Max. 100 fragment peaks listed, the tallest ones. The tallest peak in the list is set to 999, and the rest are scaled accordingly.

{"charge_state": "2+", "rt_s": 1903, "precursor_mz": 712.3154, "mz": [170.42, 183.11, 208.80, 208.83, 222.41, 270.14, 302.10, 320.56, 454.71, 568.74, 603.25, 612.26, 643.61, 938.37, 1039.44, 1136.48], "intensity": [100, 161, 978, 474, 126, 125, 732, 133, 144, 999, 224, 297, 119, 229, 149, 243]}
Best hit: LSSPTGEAEEM(ox)EK, 90%
Precursor error: -1.5 ppm; Share of listed intensity explained: 44%; Cleavages seen: 3 of 12; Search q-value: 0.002; Precursor neutral mass: 1422.616 Da; Order not shown by the fragments: L1-S2, P4-T5, G6-K13
Ion assignments: b2-H2O (183.11), b3-H2O (270.14), y10^2 (568.74), y11-H2O^2 (603.25), y11^2 (612.26), y8 (938.37), y10 (1136.48)

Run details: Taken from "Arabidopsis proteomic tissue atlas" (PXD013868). The sample material stems from Arabidopsis thaliana. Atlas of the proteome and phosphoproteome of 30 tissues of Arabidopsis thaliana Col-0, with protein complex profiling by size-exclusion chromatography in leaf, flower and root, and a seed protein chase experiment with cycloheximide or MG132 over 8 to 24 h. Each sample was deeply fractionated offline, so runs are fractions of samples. The sample: strain: Columbia-0; genotype: wild type. Proteins were proteolysed with trypsin. Mass spectrometer: Q Exactive HF. Fragmentation method: HCD.